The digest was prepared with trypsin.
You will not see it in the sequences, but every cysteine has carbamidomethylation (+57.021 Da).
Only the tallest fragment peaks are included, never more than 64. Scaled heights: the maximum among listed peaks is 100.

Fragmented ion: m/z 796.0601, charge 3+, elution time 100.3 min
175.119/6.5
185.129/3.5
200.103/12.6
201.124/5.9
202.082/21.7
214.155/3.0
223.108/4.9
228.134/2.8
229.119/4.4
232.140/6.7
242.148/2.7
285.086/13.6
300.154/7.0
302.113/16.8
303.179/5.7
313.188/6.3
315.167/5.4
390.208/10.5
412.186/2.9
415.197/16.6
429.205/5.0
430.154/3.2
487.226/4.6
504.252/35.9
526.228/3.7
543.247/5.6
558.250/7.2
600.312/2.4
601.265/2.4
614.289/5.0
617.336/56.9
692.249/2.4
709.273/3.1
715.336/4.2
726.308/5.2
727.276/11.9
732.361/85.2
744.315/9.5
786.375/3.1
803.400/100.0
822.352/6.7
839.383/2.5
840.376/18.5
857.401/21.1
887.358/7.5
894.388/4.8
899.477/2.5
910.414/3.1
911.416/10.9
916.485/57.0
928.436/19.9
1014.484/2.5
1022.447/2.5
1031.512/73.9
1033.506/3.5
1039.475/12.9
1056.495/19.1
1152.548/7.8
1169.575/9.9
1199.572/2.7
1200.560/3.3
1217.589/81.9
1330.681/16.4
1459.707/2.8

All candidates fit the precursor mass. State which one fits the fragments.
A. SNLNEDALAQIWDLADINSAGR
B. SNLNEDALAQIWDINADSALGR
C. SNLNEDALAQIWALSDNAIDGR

A

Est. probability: 99%
Assignments:
y1 +R: 175.12
y2 +G: 232.14
y3 +A: 303.18
y4 +S: 390.21
y5 +N: 504.25
y6 +I: 617.34
y7 +D: 732.36
y8 +A: 803.40
y9 +L: 916.49
y10 +D: 1031.51
y11 +W: 1217.59
y12 +I: 1330.68
b2 +SN: 202.08
b3 +L: 315.17
b4 +N: 429.21
b5 +E: 558.25
b7 +DA: 744.32
b8 +L: 857.40
b9 +A: 928.44
b10 +Q: 1056.50
b11 +I: 1169.58
y5-NH3: 487.23
y6-NH3: 600.31
y7-NH3: 715.34
y8-NH3: 786.38
y10-NH3: 1014.48
y11-H2O: 1199.57
y11-NH3: 1200.56
b4-NH3: 412.19
b7-H2O: 726.31
b8-H2O: 839.38
b8-NH3: 840.38
b9-NH3: 911.42
b10-NH3: 1039.48
b11-NH3: 1152.55
AL internal: 185.13
AQ internal: 200.10
DL-CO internal: 201.12
QI-CO internal: 214.16
NL internal: 228.13
DL internal: 229.12
QI internal: 242.15
DAL internal: 300.15
WD internal: 302.11
LAQ internal: 313.19
IWD internal: 415.20
NEDA internal: 430.15